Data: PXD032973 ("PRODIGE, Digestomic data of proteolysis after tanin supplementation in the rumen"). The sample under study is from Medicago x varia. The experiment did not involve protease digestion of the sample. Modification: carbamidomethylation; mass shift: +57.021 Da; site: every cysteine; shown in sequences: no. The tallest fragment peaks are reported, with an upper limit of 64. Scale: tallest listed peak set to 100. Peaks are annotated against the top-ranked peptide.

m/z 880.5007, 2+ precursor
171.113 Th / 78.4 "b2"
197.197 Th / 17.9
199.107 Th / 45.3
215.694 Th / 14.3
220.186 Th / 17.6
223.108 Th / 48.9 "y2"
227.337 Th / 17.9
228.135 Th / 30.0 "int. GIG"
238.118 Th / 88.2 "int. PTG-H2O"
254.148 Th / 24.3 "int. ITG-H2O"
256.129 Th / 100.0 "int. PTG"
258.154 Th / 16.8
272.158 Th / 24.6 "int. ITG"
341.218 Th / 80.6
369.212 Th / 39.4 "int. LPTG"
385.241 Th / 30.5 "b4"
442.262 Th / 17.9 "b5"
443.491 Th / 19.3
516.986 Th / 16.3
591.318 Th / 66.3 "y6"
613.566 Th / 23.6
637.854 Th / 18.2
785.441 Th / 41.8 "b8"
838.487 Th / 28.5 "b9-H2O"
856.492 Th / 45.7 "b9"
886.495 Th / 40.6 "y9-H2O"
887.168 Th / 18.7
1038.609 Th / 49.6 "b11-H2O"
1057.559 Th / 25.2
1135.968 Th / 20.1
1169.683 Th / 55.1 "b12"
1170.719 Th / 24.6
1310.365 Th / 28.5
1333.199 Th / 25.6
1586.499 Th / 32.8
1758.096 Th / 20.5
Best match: VAITGSQKALSLPTGIGF
Probability correct: 0.90
Runners-up: none
Mods: none
Calculated monoisotopic mass: 1758.9880 Da
Matched intensity: 63%
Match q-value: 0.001